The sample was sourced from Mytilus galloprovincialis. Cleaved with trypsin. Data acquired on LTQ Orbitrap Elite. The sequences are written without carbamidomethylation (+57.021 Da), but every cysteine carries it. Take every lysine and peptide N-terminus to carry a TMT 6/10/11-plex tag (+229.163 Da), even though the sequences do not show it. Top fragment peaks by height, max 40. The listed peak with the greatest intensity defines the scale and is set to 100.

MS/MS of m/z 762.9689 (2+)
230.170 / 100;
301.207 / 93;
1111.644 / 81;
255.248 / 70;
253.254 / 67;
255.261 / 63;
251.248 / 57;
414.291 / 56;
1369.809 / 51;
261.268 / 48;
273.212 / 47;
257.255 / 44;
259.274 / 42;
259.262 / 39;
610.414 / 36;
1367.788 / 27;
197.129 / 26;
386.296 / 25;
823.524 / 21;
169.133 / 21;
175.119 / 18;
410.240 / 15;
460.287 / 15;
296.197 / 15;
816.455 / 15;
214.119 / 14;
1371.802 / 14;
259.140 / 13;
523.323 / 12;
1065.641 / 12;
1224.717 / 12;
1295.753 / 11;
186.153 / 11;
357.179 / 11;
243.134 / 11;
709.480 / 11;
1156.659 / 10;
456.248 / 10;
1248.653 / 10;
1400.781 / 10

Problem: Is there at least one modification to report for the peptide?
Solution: None.

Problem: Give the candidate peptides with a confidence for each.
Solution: ALPVVNLELATR
Probability: 99%

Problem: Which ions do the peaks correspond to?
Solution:
y1: 175.119
y4: 460.287
y7: 816.455
y10: 1111.644
y11: 1224.717
b1: 301.207
b2: 414.291
b4: 610.414
b5: 709.480
b6: 823.524
b8: 1065.641
y2-NH3: 259.140
a1: 273.212
a2: 386.296
PVV internal: 296.197
NLE internal: 357.179
PVVN internal: 410.240
VNLE internal: 456.248
PVVNL internal: 523.323
tag ion: 230.170